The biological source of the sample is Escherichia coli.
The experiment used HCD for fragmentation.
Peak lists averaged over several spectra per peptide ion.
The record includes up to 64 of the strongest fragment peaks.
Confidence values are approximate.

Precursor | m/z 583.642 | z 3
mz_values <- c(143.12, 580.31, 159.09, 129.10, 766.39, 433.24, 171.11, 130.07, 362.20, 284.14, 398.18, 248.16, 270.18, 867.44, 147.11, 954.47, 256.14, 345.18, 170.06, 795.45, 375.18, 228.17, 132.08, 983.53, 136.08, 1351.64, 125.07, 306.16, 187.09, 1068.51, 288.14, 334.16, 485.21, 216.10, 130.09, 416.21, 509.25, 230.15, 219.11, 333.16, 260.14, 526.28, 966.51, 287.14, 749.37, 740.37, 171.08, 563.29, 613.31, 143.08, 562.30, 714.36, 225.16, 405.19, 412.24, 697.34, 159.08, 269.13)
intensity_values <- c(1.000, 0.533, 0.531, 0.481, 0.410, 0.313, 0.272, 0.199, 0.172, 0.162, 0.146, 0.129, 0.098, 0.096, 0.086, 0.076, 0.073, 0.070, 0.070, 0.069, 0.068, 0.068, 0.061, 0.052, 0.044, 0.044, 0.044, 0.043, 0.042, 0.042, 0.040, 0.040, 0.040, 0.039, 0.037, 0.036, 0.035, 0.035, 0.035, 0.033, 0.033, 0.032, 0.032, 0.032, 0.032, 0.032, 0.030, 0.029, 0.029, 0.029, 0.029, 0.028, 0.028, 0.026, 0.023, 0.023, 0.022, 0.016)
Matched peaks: 129.10: y1-H2O | 130.09: y1-NH3 | 143.12: a2 | 147.11: y1 | 159.09: imm W | 171.11: b2 | 216.10: NT internal | 219.11: FA internal | 228.17: VK internal | 230.15: y2-H2O | 248.16: y2 | 256.14: PW-CO internal | 260.14: TW-CO internal | 269.13: ANT-H2O internal | 270.18: b3 | 284.14: PW internal | 287.14: ANT internal | 288.14: TW internal | 306.16: WF-CO internal | 333.16: FAN internal | 334.16: WF internal | 345.18: y3-NH3 | 362.20: y3 | 375.18: y6-NH3(2+) | 398.18: PWN internal | 405.19: WFA internal | 412.24: KPW internal | 416.21: y4-NH3 | 433.24: y4 | 485.21: PWNS internal | 526.28: KPWN internal | 562.30: y5-H2O | 563.29: y5-NH3 | 580.31: y5 | 740.37: y12(2+) | 749.37: y6-NH3 | 766.39: y6 | 795.45: b7 | 867.44: y7 | 954.47: y8 | 966.51: b9-NH3 | 983.53: b9 | 1068.51: y9 | 1351.64: y11
Top hit: GIVKPWNSTWFANTK (confidence 99%)
Elemental formula: C83H121N21O21
Theoretical neutral mass: 1747.9046 Da
Cleavages seen: 12 of 14
Protein match: Small ribosomal subunit protein uS3 (rpsC, P0A7V3)
Stretches of unproven order: G1-I2, P5-W6